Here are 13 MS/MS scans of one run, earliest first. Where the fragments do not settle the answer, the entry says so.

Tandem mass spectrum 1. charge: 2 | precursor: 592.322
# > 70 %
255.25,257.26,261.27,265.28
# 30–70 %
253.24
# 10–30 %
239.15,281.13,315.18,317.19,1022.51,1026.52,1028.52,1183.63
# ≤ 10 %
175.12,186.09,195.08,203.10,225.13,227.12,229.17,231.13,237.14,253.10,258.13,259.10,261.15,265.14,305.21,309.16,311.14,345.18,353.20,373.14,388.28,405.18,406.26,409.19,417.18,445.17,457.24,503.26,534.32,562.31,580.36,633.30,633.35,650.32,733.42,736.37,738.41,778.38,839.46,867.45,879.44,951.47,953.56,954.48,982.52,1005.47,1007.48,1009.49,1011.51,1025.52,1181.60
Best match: (+304.21)-TQFGEAAR 90%
Modifications: a TMTpro tag on the N-terminus; Stretches of unproven order: none
Annotation: 175.12 [y1] | 305.21 [tag ion] | 317.19 [y3] | 406.26 [b1] | 503.26 [y5] | 534.32 [b2] | 633.30 [y6-17] | 650.32 [y6] | 738.41 [b4] | 778.38 [y7] | 839.46 [a5] | 867.45 [b5] | 1183.63 [precursor]

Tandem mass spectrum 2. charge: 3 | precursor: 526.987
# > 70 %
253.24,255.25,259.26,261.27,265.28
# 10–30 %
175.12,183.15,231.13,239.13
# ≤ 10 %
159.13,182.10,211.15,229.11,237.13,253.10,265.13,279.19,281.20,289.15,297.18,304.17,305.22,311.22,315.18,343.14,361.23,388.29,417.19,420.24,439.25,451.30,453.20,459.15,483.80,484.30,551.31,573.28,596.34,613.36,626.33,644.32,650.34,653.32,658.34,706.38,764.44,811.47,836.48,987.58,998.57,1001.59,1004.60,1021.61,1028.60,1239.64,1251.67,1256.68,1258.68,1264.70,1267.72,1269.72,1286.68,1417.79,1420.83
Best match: (+304.21)-DNK(+304.21)PLVER 90%
Modifications: a TMTpro tag on the N-terminus and a TMTpro tag on K3; Stretches of unproven order: N2-K3, P4-V6
Annotation: 175.12 [y1] | 304.17 [y2] | 305.22 [tag ion] | 420.24 [b1] | 483.80 [b3(2+)] | 596.34 [y5-17] | 613.36 [y5]

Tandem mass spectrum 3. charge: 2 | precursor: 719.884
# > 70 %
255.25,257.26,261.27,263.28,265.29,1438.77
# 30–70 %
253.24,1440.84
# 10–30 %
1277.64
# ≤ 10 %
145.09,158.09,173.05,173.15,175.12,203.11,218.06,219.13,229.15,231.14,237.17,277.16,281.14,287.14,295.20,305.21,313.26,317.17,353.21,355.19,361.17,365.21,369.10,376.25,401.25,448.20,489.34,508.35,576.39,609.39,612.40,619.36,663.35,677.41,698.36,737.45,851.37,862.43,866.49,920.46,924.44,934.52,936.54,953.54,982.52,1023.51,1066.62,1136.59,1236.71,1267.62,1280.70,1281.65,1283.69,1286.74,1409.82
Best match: (+304.21)-ATC(+57.02)GTEVLQR 90%
Modifications: a TMTpro tag on the N-terminus and carbamidomethylation on C3; Stretches of unproven order: T2-E6
Annotation: 158.09 [y1-17] | 175.12 [y1] | 376.25 [b1] | 924.44 [b6] | 1023.51 [b7] | 1136.59 [b8] | 1438.77 [precursor]

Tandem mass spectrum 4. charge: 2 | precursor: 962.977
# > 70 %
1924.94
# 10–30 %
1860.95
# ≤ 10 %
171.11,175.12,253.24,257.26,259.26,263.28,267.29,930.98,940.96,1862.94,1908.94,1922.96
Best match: (+304.21)-QLM(+15.99)ESPANEMTPTR 35% / (+304.21)-QLMESPANEM(+15.99)TPTR 25%
Annotation, assuming the first: 175.12 [y1] | 930.98 [precursor-64(2+)] | 1924.94 [precursor]

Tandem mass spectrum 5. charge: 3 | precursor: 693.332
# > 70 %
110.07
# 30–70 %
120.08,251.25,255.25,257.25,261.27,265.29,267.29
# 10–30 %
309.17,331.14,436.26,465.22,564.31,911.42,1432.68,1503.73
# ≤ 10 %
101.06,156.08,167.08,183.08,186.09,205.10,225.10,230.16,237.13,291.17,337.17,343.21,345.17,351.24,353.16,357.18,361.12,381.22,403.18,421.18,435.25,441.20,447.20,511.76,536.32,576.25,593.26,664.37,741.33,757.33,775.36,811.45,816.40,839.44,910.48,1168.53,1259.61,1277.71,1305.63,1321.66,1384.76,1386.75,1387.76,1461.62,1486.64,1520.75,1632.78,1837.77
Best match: (+304.21)-MQQFAEQHQAQHSGF 99%
Modifications: a TMTpro tag on the N-terminus; Source protein: NADH dehydrogenase [ubiquinone] flavoprotein 1, mitochondrial (Ndufv1, G3I3Y5); Residues: 450-464; Stretches of unproven order: Q3-F4, E6-Q7, H8-Q9, H12-F15
Annotation: 110.07 [imm(H)] | 120.08 [imm(F)] | 205.10 [y2-18] | 337.17 [int HQA] | 353.16 [int QHS] | 436.26 [b1] | 447.20 [y4] | 536.32 [a2] | 564.31 [b2] | 576.25 [y10-17(2+)] | 664.37 [a3] | 757.33 [y7-17] | 811.45 [a4] | 816.40 [b11(2+)] | 839.44 [b4] | 910.48 [b5] | 911.42 [y8] | 1168.53 [y10] | 1432.68 [b9] | 1503.73 [b10]

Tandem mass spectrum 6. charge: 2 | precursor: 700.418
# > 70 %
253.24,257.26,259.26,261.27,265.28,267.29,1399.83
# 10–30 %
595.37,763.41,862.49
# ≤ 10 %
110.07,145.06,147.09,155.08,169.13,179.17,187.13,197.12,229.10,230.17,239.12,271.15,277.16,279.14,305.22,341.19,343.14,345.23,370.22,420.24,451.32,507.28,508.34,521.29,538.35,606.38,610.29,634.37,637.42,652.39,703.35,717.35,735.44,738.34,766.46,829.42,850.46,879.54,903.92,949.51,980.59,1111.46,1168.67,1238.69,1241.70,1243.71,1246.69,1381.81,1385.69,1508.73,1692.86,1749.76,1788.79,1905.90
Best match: (+304.21)-DTIEVSK(+304.21) 90%
Modifications: a TMTpro tag on the N-terminus and a TMTpro tag on K7; Stretches of unproven order: none
Annotation: 305.22 [tag ion] | 420.24 [b1] | 451.32 [y1] | 521.29 [b2] | 538.35 [y2] | 606.38 [a3] | 634.37 [b3] | 637.42 [y3] | 763.41 [b4] | 766.46 [y4] | 862.49 [b5] | 879.54 [y5] | 949.51 [b6] | 980.59 [y6] | 1399.83 [precursor]

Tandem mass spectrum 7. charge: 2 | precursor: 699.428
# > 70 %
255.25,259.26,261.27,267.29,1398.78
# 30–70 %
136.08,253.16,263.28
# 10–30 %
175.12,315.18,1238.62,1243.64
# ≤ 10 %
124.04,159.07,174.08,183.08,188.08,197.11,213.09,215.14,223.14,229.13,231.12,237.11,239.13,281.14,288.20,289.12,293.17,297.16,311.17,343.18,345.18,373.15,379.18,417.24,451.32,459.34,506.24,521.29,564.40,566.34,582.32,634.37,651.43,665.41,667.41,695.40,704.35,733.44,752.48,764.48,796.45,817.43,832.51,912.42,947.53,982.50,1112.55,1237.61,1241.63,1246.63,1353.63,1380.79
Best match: (+304.21)-SELVVDK(+304.21) 90%
Modifications: a TMTpro tag on the N-terminus and a TMTpro tag on K7; Source protein: Centrin-3 (Cetn3, G3HL74); Residues: 7-13; Stretches of unproven order: S1-E2
Annotation: 451.32 [y1] | 521.29 [b2] | 566.34 [y2] | 634.37 [b3] | 665.41 [y3] | 733.44 [b4] | 764.48 [y4] | 832.51 [b5] | 947.53 [b6]
Likely co-fragmented peptide: (+304.21)-NYITADELR (2+, m/z 699.88): 175.12 [y1] | 288.20 [y2] | 417.24 [y3] | 582.32 [b2] | 695.40 [b3] | 704.35 [y6] | 796.45 [b4] | 817.43 [y7]

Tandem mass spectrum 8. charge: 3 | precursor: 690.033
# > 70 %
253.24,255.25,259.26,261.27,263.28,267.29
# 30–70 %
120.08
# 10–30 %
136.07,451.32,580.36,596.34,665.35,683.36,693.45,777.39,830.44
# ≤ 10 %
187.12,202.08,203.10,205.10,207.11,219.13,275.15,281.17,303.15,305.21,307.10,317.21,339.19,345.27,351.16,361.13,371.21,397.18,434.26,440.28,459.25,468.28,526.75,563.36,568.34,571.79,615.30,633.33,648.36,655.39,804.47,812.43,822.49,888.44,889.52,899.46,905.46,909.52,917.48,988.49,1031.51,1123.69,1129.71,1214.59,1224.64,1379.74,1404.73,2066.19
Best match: (+304.21)-YQSFSNQSELEK(+304.21) 99%
Modifications: a TMTpro tag on the N-terminus and a TMTpro tag on K12; Source protein: DNA primase (Prim1, A0A9J7J944); Residues: 57-68; Stretches of unproven order: none
Annotation: 120.08 [imm(F)] | 136.07 [imm(Y)] | 305.21 [tag ion] | 440.28 [a1] | 451.32 [y1] | 468.28 [b1] | 568.34 [a2] | 580.36 [y2] | 596.34 [b2] | 665.35 [b3-18] | 683.36 [b3] | 693.45 [y3] | 804.47 [y4-18] | 812.43 [b4-18] | 822.49 [y4] | 830.44 [b4] | 899.46 [b5-18] | 909.52 [y5] | 917.48 [b5] | 1031.51 [b6]

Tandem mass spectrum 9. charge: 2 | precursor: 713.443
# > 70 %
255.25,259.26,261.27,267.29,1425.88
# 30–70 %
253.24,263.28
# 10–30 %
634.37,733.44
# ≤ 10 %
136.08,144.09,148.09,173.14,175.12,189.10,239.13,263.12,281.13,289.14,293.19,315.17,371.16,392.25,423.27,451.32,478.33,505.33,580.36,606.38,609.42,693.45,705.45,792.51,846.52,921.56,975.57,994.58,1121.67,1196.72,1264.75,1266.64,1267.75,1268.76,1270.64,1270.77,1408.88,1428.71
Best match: (+304.21)-SIEVIEK(+304.21) 90%
Modifications: a TMTpro tag on the N-terminus and a TMTpro tag on K7; Source protein: Nuclear autoantigenic sperm protein (Nasp, A0A8C2QDE0); Residues: 592-598; Stretches of unproven order: none
Annotation: 392.25 [b1] | 451.32 [y1] | 505.33 [b2] | 580.36 [y2] | 606.38 [a3] | 634.37 [b3] | 693.45 [y3] | 705.45 [a4] | 733.44 [b4] | 792.51 [y4] | 846.52 [b5] | 921.56 [y5] | 975.57 [b6] | 1425.88 [precursor]

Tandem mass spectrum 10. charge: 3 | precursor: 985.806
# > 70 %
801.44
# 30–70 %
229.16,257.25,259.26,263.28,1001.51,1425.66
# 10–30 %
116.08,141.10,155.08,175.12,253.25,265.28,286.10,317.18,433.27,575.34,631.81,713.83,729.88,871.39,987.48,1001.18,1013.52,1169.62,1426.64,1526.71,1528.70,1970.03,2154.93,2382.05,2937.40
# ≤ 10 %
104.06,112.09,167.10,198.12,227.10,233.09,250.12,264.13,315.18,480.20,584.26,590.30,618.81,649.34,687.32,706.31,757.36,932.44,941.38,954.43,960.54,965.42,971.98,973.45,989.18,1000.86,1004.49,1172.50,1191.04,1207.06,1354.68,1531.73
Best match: (+304.21)-QAAPEPDPSTMTPQEQQQYWYR 90%
Modifications: a TMTpro tag on the N-terminus; Source protein: YLP motif-containing protein 1 (Ylpm1, A0A8C2M6C3); Residues: 277-298; Stretches of unproven order: P4-E5, P6-D7, P8-M11, P13-Q18, Y19-Y21
Annotation: 104.06 [imm(M)] | 112.09 [imm(R-17)] | 175.12 [y1] | 433.27 [b1] | 575.34 [b3] | 687.32 [y4] | 801.44 [b5] | 871.39 [y13-17(2+)] | 1013.52 [b7] | 1191.04 [y19(2+)] | 1425.66 [y10] | 1526.71 [y11] | 2154.93 [y17]

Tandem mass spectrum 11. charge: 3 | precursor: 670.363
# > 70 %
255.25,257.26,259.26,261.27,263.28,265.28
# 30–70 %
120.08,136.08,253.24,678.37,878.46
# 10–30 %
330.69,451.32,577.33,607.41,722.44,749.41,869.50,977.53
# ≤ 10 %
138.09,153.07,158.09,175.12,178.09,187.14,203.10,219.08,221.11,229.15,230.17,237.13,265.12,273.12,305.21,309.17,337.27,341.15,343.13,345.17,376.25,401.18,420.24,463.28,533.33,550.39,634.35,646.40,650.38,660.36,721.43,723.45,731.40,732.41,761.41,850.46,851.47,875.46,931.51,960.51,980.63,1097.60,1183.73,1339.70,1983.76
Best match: (+304.21)-ASNTAEVYFDGVK(+304.21) 99%
Modifications: a TMTpro tag on the N-terminus and a TMTpro tag on K13; Source protein: Very long-chain specific acyl-CoA dehydrogenase, mitochondrial (Acadvl, G3GYA2); Residues: 301-313; Stretches of unproven order: none
Annotation: 120.08 [imm(F)] | 136.08 [imm(Y)] | 305.21 [tag ion] | 376.25 [b1] | 451.32 [y1] | 463.28 [b2] | 550.39 [y2] | 577.33 [b3] | 607.41 [y3] | 650.38 [a4] | 660.36 [b4-18] | 678.37 [b4] | 722.44 [y4] | 731.40 [b5-18] | 749.41 [b5] | 850.46 [a6] | 869.50 [y5] | 878.46 [b6] | 960.51 [b7-17] | 977.53 [b7]

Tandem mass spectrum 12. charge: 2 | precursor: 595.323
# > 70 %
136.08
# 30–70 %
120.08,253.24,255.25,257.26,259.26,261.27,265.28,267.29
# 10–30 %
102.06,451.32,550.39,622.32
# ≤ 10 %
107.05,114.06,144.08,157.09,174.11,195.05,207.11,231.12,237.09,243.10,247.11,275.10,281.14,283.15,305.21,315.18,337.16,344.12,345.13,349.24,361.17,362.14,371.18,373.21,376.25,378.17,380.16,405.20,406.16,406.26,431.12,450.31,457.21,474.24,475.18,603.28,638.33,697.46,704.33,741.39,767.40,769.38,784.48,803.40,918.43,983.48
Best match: (+42.01)-AEYSFVK(+304.21) 99%
Modifications: acetylation on the N-terminus and a TMTpro tag on K7; Source protein: Protein FRG1 (Frg1, A0A3L7IJ78); Residues: 2-8; Stretches of unproven order: none
Annotation: 114.06 [b1] | 120.08 [imm(F)] | 136.08 [imm(Y)] | 243.10 [b2] | 305.21 [tag ion] | 378.17 [a3] | 406.16 [b3] | 451.32 [y1] | 475.18 [b4-18] | 550.39 [y2] | 697.46 [y3] | 784.48 [y4]
Likely co-fragmented peptide: (+304.21)-AMDFVDVTENNAR (3+, m/z 595.96): 474.24 [y4] | 603.28 [y5] | 622.32 [b3] | 704.33 [y6] | 769.38 [b4] | 803.40 [y7] | 918.43 [y8] | 983.48 [b6]

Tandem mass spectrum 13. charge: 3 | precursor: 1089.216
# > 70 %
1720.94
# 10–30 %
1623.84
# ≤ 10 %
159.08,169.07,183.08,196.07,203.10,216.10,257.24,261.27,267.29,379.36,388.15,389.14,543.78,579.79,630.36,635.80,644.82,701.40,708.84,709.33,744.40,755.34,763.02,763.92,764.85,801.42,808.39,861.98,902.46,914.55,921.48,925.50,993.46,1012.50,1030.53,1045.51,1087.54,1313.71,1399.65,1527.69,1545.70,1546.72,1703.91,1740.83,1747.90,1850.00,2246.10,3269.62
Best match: (+304.21)-GGGPGGGGTQGAEEEPPPPLQAVLVADSFNR 90%
Modifications: a TMTpro tag on the N-terminus; Stretches of unproven order: G1-G5, A12-E14, P18-A22, A26-R31
Annotation: 216.10 [int GGT] | 630.36 [b5] | 709.33 [y6] | 744.40 [b7] | 763.92 [y14(2+)] | 801.42 [b8] | 808.39 [y7] | 902.46 [b9] | 921.48 [y8] | 925.50 [y17(2+)] | 1012.50 [b10-18] | 1030.53 [b10] | 1045.51 [y19-18(2+)] | 1087.54 [b11] | 1399.65 [b14-17] | 1527.69 [b15-18] | 1545.70 [b15] | 1703.91 [y16-17] | 1720.94 [y16] | 1850.00 [y17] | 2246.10 [b22]

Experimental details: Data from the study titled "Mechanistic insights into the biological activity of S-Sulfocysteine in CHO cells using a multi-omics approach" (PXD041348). The material is from Cricetulus griseus. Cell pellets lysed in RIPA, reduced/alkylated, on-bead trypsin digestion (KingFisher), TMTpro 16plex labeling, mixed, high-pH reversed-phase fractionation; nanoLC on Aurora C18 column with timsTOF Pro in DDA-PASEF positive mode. Conditions of this sample: run type: fraction series; strain: CHO-K1 GS; material: cells; extract: tryptic peptides, high pH reversed-phase fraction; fraction: fraction 2. The protein sample was treated with trypsin for digestion. Data acquired on timsTOF Pro.